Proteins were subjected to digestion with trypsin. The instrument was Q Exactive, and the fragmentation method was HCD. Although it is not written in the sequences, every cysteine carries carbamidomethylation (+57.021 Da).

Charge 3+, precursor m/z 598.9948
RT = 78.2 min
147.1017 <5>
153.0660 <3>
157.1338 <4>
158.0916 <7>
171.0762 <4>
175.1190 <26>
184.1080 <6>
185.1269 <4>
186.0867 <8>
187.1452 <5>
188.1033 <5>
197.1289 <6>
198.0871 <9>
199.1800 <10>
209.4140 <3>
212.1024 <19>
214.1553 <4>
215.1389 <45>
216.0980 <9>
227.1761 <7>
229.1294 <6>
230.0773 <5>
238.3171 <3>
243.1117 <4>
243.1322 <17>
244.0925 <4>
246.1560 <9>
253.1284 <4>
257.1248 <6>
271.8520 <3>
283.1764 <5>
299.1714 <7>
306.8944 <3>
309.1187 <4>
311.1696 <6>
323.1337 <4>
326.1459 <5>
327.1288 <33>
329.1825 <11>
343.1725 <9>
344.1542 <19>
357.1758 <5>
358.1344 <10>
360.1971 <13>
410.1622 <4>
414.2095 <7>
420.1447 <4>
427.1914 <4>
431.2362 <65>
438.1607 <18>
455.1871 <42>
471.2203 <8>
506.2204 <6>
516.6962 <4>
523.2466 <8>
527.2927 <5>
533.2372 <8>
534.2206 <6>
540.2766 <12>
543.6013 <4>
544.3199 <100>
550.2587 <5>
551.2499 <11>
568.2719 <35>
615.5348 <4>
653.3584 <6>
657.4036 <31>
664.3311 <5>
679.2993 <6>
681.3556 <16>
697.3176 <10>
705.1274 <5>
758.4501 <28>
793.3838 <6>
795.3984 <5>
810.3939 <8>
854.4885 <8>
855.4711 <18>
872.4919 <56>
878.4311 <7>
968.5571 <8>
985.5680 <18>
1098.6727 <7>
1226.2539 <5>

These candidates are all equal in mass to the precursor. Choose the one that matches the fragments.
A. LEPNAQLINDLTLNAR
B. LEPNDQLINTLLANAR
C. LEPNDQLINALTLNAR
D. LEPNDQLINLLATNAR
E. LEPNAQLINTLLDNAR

B fits best. Matching the b and y ions to the spectrum gives 4 for A, 13 for B, 10 for C, 10 for D and 4 for E.

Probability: 99%
Peak annotations: 157.1338: LA-CO internal; 158.0916: y1-NH3; 175.1190: y1; 184.1080: PN-CO internal; 185.1269: LA internal; 186.0867: AN internal; 188.1033: NT-CO internal; 198.0871: NT-H2O internal; 199.1800: LI-CO internal; 212.1024: PN internal; 215.1389: a2; 216.0980: NT internal; 227.1761: LI internal; 229.1294: y2-NH3; 230.0773: ND internal; 243.1322: b2; 244.0925: DQ internal; 246.1560: y2; 257.1248: ANA internal; 299.1714: LAN internal; 311.1696: INT-H2O internal; 327.1288: PND internal; 329.1825: INT internal; 343.1725: y3-NH3; 357.1758: DQL internal; 358.1344: NDQ internal; 360.1971: y3; 414.2095: y4-NH3; 431.2362: y4; 455.1871: PNDQ internal; 471.2203: NDQL internal; 527.2927: y5-NH3; 544.3199: y5; 551.2499: b5-H2O; 568.2719: PNDQL internal; 657.4036: y6; 679.2993: b6-H2O; 681.3556: PNDQLI internal; 697.3176: b6; 758.4501: y7; 793.3838: b7-NH3; 810.3939: b7; 854.4885: y8-H2O; 855.4711: y8-NH3; 872.4919: y8; 968.5571: y9-NH3; 985.5680: y9; 1098.6727: y10